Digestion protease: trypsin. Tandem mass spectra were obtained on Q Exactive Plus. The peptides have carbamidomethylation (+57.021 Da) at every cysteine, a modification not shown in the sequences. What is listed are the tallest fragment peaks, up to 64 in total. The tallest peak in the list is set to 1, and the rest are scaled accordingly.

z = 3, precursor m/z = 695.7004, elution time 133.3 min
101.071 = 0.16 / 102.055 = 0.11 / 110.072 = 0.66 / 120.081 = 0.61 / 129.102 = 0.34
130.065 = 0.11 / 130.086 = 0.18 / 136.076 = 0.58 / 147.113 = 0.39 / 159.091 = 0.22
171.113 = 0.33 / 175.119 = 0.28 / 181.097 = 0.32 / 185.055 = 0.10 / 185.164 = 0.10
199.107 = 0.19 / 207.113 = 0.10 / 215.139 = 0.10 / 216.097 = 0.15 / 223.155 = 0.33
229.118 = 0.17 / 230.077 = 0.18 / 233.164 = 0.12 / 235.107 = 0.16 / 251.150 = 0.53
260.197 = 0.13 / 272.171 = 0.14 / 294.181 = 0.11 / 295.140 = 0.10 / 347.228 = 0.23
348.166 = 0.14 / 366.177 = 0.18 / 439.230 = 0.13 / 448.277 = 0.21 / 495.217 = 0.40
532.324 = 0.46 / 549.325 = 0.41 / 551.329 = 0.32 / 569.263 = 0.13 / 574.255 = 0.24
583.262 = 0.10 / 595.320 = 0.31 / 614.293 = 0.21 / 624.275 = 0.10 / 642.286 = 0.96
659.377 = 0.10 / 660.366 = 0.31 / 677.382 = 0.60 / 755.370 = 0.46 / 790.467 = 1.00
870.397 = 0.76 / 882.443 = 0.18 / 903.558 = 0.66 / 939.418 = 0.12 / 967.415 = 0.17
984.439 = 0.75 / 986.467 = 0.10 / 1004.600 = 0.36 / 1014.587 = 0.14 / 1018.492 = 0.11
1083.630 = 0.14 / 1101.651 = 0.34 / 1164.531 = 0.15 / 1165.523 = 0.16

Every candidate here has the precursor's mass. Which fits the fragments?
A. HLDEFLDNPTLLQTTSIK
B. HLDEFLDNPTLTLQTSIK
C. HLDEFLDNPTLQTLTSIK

Candidate A: HLDEFLDNPTLLQTTSIK. b and y ions with a match: 18 for A, 16 for B and 16 for C.

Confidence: firm
Peak identities: imm(Q) (101.07); imm(E) (102.06); imm(H) (110.07); imm(F) (120.08); y1-H2O+ (129.10); y1-NH3+ (130.09); y1+ (147.11); internal-PT-CO (171.11); internal-PT-H2O (181.10); internal-PT (199.11); internal-TL (215.14); a2+ (223.16); internal-LD (229.12); internal-DN (230.08); b2+ (251.15); y2+ (260.20); y3+ (347.23); b3-H2O+ (348.17); b3+ (366.18); y4+ (448.28); b4+ (495.22); y5+ (549.33); y10++ (551.33); b10-NH3++ (583.26); a5+ (614.29); b5-H2O+ (624.28); b5+ (642.29); y6-H2O+ (659.38); y6+ (677.38); b6+ (755.37); y7+ (790.47); b7+ (870.40); y8+ (903.56); b8-NH3+ (967.42); b8+ (984.44); y9+ (1004.60); y10-H2O+ (1083.63); y10+ (1101.65); b10-H2O+ (1164.53); b10-NH3+ (1165.52)